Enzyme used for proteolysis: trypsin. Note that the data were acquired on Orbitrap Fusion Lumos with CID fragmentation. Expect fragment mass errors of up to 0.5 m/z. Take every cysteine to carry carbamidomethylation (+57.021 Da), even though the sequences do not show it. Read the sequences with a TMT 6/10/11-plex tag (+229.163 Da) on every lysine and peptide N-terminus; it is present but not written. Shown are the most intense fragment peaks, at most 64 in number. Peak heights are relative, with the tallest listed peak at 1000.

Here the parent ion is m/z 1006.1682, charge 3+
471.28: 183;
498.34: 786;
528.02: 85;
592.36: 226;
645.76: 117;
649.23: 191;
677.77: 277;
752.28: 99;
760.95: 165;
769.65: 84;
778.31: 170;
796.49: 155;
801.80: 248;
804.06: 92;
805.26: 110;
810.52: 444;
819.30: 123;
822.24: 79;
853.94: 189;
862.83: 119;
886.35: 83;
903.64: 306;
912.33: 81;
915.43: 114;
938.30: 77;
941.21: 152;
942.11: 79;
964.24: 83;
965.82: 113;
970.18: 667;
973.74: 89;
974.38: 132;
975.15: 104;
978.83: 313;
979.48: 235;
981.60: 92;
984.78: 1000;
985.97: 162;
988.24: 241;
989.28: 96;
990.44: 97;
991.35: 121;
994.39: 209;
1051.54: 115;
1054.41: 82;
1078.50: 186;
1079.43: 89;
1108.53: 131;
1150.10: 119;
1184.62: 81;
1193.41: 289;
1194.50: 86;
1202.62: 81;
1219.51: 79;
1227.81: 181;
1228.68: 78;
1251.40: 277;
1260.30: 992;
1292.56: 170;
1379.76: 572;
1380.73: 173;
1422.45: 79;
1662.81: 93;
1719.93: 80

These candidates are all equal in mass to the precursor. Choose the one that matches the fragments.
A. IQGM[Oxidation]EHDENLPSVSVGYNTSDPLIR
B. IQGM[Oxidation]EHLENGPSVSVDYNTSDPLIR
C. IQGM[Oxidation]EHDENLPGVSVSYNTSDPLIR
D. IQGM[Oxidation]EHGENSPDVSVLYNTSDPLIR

Answer: B (IQGM[Oxidation]EHLENGPSVSVDYNTSDPLIR).

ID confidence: firm
Annotated peaks: 1260.30 -> b21 2+, 498.34 -> y4, 970.18 -> b16 2+, 1379.76 -> y12, 810.52 -> b13-H2O 2+, 903.64 -> b15-H2O 2+, 1193.41 -> y10, 677.77 -> b10 2+, 592.36 -> b8 2+, 649.23 -> b9 2+, 853.94 -> b14-H2O 2+, 1078.50 -> y9, 471.28 -> b2, 1380.73 -> y12 isotope, 1292.56 -> y11, 760.95 -> b12-H2O 2+, 1108.53 -> b18 2+, 819.30 -> b13 2+, 1150.10 -> b19-H2O 2+, 862.83 -> b14 2+, 1051.54 -> b17 2+, 915.43 -> y8, 1662.81 -> y15, 1079.43 -> y9 isotope, 1194.50 -> y10 isotope, 1054.41 -> b7, 1202.62 -> b20 2+, 912.33 -> b15 2+, 1719.93 -> y16